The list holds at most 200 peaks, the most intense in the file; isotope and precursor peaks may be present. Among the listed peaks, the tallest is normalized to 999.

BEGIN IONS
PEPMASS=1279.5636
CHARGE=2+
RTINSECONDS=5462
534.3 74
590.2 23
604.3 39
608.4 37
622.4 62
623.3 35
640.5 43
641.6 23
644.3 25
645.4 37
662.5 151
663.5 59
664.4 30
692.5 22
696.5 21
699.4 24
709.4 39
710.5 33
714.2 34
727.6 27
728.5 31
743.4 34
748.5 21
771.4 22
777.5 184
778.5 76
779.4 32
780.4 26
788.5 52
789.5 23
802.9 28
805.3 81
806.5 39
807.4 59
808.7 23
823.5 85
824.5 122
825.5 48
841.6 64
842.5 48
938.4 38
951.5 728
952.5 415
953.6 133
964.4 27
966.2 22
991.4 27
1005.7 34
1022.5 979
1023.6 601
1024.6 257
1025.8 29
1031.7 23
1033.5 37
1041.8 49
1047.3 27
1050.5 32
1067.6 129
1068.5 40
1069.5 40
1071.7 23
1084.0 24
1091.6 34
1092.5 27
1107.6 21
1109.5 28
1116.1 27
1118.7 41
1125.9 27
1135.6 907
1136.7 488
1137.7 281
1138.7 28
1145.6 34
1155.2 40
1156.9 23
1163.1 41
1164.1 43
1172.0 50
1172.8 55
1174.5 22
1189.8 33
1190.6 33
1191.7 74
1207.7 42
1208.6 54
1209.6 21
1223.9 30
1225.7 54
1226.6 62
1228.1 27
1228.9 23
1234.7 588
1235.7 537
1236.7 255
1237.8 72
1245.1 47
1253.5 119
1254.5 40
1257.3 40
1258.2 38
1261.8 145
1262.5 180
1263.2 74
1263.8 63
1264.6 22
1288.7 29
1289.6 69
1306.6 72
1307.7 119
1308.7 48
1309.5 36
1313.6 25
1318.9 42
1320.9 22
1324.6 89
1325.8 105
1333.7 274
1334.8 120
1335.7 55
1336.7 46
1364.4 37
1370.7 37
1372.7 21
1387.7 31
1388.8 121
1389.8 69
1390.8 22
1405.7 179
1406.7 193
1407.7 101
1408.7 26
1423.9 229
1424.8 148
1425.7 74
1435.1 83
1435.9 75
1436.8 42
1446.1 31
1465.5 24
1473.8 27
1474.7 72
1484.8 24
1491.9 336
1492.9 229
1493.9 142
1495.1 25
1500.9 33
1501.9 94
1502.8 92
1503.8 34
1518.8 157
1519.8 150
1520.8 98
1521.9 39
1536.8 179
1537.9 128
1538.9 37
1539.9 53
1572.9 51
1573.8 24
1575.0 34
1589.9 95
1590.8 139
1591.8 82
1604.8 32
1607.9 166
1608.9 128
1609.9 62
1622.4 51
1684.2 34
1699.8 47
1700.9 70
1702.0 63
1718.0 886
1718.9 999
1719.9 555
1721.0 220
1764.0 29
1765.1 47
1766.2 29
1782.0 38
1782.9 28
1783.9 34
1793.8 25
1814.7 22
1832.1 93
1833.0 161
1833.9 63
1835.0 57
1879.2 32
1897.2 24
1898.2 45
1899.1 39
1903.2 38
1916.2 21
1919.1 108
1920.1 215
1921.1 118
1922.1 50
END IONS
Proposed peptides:
1. SQC(cam)TYSNPEGTVVLAC(pam)DQAQC(cam)R 0.90
Elemental formula: C102H164N32O39S3
Theoretical neutral mass: 2557.0996 Da
Precursor error: +5.1 ppm
Matched intensity: 57%
Cleavages seen: 12 of 21
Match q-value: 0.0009
Protein match: Carboxypeptidase N subunit 2 (CPN2, P22792)
Protein positions: 479-500
Protein's organism: Homo sapiens
Observed mass: 2557.113 Da
Peaks accounted for: {"534.3": "y4+", "622.4": "b5-H2O+", "645.4": "y5-NH3+", "662.5": "y5+", "663.5": "y5+ isotope", "699.4": "a6+", "777.5": "y6+", "778.5": "y6+ isotope", "823.5": "b7-H2O+", "824.5": "b7-NH3+", "825.5": "b7-NH3+ isotope", "938.4": "b8+", "951.5": "y7+", "952.5": "y7+ isotope", "1022.5": "y8+", "1023.6": "y8+ isotope", "1050.5": "b9-NH3+", "1067.6": "b9+", "1068.5": "b9+ isotope", "1107.6": "b10-NH3+", "1135.6": "y9+", "1136.7": "y9+ isotope", "1208.6": "b11-NH3+", "1209.6": "b11-NH3+ isotope", "1225.7": "b11+", "1234.7": "y10+", "1235.7": "y10+ isotope", "1307.7": "b12-NH3+", "1308.7": "b12-NH3+ isotope", "1324.6": "b12+", "1333.7": "y11+", "1334.8": "y11+ isotope", "1405.7": "b13-H2O+", "1406.7": "b13-NH3+", "1407.7": "b13-NH3+ isotope", "1473.8": "y13-H2O+", "1491.9": "y13+", "1492.9": "y13+ isotope", "1518.8": "b14-H2O+", "1536.8": "b14+", "1537.9": "b14+ isotope", "1589.9": "b15-H2O+", "1590.8": "b15-NH3+", "1591.8": "b15-NH3+ isotope", "1607.9": "b15+", "1608.9": "b15+ isotope", "1700.9": "y15-NH3+", "1702.0": "y15-NH3+ isotope", "1718.0": "y15+", "1718.9": "y15+ isotope", "1782.0": "b16+", "1782.9": "b16+ isotope", "1919.1": "y17+"}

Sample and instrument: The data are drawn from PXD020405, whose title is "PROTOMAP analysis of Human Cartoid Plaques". Derived from Homo sapiens. Sample details: material: carotid atherosclerotic plaque tissue; clinical group: carotid atherosclerosis; method: SDS-PAGE in-gel tryptic digest, label-free LC-MS/MS; fraction: gel band 6. The proteins had been digested by trypsin. The fragmentation method was CID. Fragment m/z values are accurate only to about 0.5.